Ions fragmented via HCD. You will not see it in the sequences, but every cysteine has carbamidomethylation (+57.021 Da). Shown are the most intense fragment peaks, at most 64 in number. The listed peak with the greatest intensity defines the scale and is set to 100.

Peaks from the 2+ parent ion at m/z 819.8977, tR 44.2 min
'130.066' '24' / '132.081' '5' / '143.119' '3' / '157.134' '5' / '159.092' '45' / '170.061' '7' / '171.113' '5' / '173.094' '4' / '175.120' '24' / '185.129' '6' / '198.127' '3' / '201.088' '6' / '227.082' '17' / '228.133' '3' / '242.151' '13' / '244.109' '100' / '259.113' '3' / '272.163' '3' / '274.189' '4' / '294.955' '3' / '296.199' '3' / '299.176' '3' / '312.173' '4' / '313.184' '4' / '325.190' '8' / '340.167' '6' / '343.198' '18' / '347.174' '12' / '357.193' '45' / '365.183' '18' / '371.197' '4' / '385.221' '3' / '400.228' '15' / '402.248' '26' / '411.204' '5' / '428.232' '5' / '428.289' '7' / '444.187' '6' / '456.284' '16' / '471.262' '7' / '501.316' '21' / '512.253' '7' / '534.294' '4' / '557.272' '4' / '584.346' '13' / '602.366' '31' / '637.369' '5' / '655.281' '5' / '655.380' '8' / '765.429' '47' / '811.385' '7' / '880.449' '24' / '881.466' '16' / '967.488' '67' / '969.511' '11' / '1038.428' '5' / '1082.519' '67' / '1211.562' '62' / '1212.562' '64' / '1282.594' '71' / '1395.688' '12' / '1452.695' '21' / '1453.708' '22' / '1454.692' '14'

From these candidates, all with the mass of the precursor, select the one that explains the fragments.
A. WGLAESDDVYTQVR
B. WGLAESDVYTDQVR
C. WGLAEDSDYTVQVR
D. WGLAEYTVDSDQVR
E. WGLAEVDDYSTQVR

(C)
Series b and y, matched ions: 14 for A, 13 for B, 17 for C, 12 for D and 12 for E.

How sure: secure
Fragment ions: 143.12 (int(GL-CO)), 157.13 (int(LA-CO)), 159.09 (immonium W), 171.11 (int(GL)), 173.09 (int(AE-CO)), 175.12 (y1), 185.13 (int(LA)), 201.09 (int(AE)), 228.13 (int(VQ)), 242.15 (int(GLA)), 244.11 (b2), 274.19 (y2), 357.19 (b3), 371.20 (int(GLAE)), 385.22 (y3-NH3), 402.25 (y3), 428.23 (b4), 501.32 (y4), 557.27 (b5), 602.37 (y5), 765.43 (y6), 811.39 (precursor-NH3 2+), 880.45 (y7), 967.49 (y8), 1082.52 (y9), 1211.56 (y10), 1212.56 (y10 iso1), 1282.59 (y11), 1395.69 (y12), 1452.70 (y13), 1453.71 (y13 iso1)